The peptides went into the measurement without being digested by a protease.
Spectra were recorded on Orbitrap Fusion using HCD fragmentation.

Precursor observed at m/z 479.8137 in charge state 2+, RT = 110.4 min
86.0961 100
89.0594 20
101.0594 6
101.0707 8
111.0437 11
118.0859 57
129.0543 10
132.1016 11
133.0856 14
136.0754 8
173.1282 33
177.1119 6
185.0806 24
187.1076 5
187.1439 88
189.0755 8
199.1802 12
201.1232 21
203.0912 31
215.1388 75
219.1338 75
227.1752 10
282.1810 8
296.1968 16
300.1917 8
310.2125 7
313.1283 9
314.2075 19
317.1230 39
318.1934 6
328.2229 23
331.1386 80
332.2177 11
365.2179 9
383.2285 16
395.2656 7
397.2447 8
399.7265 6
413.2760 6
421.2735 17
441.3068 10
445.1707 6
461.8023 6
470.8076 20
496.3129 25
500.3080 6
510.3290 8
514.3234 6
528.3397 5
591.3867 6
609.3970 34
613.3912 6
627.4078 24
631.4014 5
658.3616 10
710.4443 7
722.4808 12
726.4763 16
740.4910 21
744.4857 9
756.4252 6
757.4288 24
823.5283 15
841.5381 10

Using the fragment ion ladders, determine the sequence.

The 2+ precursor ion, m/z 479.8137, has neutral mass 957.613 Da.

y fragments, read from the C-terminus, starting with one water and one proton (19.018):
y1 118.0859: +99.0681 = V
y2 219.1338: +101.0479 = T
y3 332.2177: +113.0839 = L/I
y(n) 631.4014: +299.1837 = a stretch of undetermined residues
y(n) 744.4857: +113.0843 = L/I
Difference between MH+ and the last y ion: 214.13 = tentatively L/I + T, order unknown

b series, read from the N-terminus, starting from a proton (1.007):
b2 215.1388: +214.1315 = tentatively L/I + T, order unknown
b3 328.2229: +113.0841 = L/I
b4 441.3068: +113.0839 = L/I
b5 528.3397: +87.0329 = S
b6 627.4078: +99.0681 = V
b7 740.4910: +113.0832 = L/I
b8 841.5381: +101.0471 = T
Final b -> MH+ less water: 99.07 = V

From these steps alone: [gap 214.1315]LLSVLTV. Read L as L or I.

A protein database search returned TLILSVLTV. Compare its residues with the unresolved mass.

TL weighs 214.132, for the gap of 214.1315.
Whole peptide: calculated 957.611 Da, measured 957.613.

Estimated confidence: very high, 98%
What each peak is: y1 at 118.0859, y2 at 219.1338, y3 at 332.2177, y6 at 631.4014, y7 at 744.4857, b2 at 215.1388, b3 at 328.2229, b4 at 441.3068, b5 at 528.3397, b6 at 627.4078, b7 at 740.4910, b8 at 841.5381, y2-H2O at 201.1232, y3-H2O at 314.2075, y4-H2O at 413.2760, y5-H2O at 500.3080, y6-H2O at 613.3912, y7-H2O at 726.4763, b3-H2O at 310.2125, b5-H2O at 510.3290, b6-H2O at 609.3970, b7-H2O at 722.4808, b8-H2O at 823.5283, a2 at 187.1439, p-H2O++ at 470.8076, internal SV at 187.1076, internal LI-CO at 199.1802, internal LI at 227.1752, internal LSV-H2O at 282.1810, internal LSV at 300.1917, L/I immonium at 86.0961